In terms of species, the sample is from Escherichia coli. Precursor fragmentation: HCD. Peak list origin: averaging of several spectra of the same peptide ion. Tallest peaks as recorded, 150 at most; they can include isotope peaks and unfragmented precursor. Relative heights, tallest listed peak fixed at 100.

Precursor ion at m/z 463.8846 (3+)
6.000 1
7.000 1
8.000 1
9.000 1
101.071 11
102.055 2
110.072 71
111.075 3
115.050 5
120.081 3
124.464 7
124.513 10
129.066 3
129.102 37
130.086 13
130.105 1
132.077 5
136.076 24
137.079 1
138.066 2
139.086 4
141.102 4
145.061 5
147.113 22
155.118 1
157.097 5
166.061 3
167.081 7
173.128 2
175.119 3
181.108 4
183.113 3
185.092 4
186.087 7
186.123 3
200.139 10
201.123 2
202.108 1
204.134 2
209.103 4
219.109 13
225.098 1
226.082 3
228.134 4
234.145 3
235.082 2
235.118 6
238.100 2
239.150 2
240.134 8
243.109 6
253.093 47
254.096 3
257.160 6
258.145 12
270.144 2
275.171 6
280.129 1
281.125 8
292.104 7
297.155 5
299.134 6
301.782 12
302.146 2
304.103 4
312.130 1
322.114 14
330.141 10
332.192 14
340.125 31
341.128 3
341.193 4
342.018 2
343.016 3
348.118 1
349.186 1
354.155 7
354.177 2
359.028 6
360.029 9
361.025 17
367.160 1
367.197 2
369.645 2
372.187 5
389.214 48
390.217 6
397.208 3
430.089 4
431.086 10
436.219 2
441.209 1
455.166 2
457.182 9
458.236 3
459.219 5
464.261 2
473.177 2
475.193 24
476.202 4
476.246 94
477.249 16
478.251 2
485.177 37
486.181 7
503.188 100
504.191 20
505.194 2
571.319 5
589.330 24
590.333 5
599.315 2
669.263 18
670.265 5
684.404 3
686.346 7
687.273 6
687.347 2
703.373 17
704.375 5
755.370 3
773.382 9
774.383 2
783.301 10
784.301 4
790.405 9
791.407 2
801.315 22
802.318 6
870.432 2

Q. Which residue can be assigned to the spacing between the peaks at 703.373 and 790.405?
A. The step is 87.032; serine (S) has residue mass 87.032 and matches it.

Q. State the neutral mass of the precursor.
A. Take the m/z, subtract 1.00728, multiply what remains by 3, and you get 1388.632 Da.

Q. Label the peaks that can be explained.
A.
mz,ion
147.11,y1
275.17,y2
332.19,y3
389.21,y4
476.25,y5
589.33,y6
703.37,y7
790.41,y8
253.09,b2
340.13,b3
503.19,b4
687.27,b6
801.32,b7
129.10,y1-H2O
130.09,y1-NH3
257.16,y2-H2O
258.15,y2-NH3
372.19,y4-NH3
458.24,y5-H2O
459.22,y5-NH3
571.32,y6-H2O
686.35,y7-NH3
773.38,y8-NH3
870.43,y9-NH3
235.08,b2-H2O
322.11,b3-H2O
485.18,b4-H2O
669.26,b6-H2O
783.30,b7-H2O
225.10,a2
312.13,a3
475.19,a4
115.05,int GG
145.06,int SG
157.10,int PS-CO
167.08,int PS-H2O
173.13,int LS-CO
183.11,int LS-H2O
185.09,int PS
186.09,int GQ
200.14,int NL-CO
201.12,int LS
228.13,int NL
243.11,int GGQ
281.13,int PSN-H2O
299.13,int PSN
330.14,int SGGQ
101.07,Q immonium
110.07,H immonium
136.08,Y immonium
111.08,H immonium isotope
130.11,y1-H2O isotope
137.08,Y immonium isotope
254.10,b2 isotope
341.13,b3 isotope
390.22,y4 isotope
476.20,a4 isotope
477.25,y5 isotope
478.25,y5 2nd isotope
486.18,b4-H2O isotope
504.19,b4 isotope
505.19,b4 2nd isotope
590.33,y6 isotope
670.27,b6-H2O isotope
687.35,y7-NH3 isotope
704.38,y7 isotope
774.38,y8-NH3 isotope
784.30,b7-H2O isotope
791.41,y8 isotope
802.32,b7 isotope

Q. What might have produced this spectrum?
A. HDSYPSNLSGGQK
ID confidence: 99%

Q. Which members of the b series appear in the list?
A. b2, b3, b4, b6 and b7.

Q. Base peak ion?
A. The m/z 503.188 peak is b4, meaning the first 4 residues (HDSY), charge 1+.